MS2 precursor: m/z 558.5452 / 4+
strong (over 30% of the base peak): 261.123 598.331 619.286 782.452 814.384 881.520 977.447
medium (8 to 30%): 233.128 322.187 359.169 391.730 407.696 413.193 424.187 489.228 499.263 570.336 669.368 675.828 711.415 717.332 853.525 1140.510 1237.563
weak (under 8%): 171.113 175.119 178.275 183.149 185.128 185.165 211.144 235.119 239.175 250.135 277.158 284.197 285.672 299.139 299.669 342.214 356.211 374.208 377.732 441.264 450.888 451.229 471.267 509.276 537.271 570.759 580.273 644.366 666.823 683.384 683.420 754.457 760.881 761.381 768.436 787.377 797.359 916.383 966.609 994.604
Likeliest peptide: VRDQVIAVLPYYPHEEFR
Confidence in the match: near certain, 99%
PTMs: none
Chemical formula: C104H155N27O28
Calculated monoisotopic mass: 2230.1535 Da
Error: -0.8 ppm
Bonds covered: 14 of 17
Protein match: Cell division control protein 7 (CDC7, P06243)
Taxon: Saccharomyces cerevisiae
Order not fixed by the main ion series: V1-Q4
Fragment assignments: 814.384 (y6); 619.286 (y9^2); 598.331 (b5); 782.452 (b7); 881.520 (b8); 261.123 (int. PY); 977.447 (y7); 1237.563 (y9); 233.128 (int. PY-28); 499.263 (b4); 711.415 (b6); 424.187 (int. PYY); 413.193 (y9^3); 1140.510 (y8); 489.228 (y7^2); 570.336 (a5); 675.828 (y10^2); 407.696 (y6^2); 359.169 (y5^2); 853.525 (a8); 391.730 (b7^2); 322.187 (y2); 717.332 (y5); 570.759 (y8^2); 580.273 (y4); 754.457 (a7); 356.211 (b6^2); 284.197 (int. VIA); 994.604 (b9); 171.113 (int. AV); 683.420 (a6); 441.264 (b8^2); 299.669 (b5^2); 451.229 (y3); 185.128 (int. IA); 761.381 (y12^2 M+1); 374.208 (int. LPY); 760.881 (y12^2); 450.888 (y10^3); 797.359 (y6-17); 966.609 (a9); 175.119 (y1); 666.823 (y10-18^2); 250.135 (b4^2); 537.271 (int. LPYY); 211.144 (int. LP); 183.149 (int. LP-28); 471.267 (a4); 235.119 (int. PH)

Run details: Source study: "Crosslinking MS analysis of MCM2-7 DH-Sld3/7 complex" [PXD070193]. Derived from Saccharomyces cerevisiae. Proteins were digested with trypsin. MS/MS acquired on Orbitrap Fusion Lumos.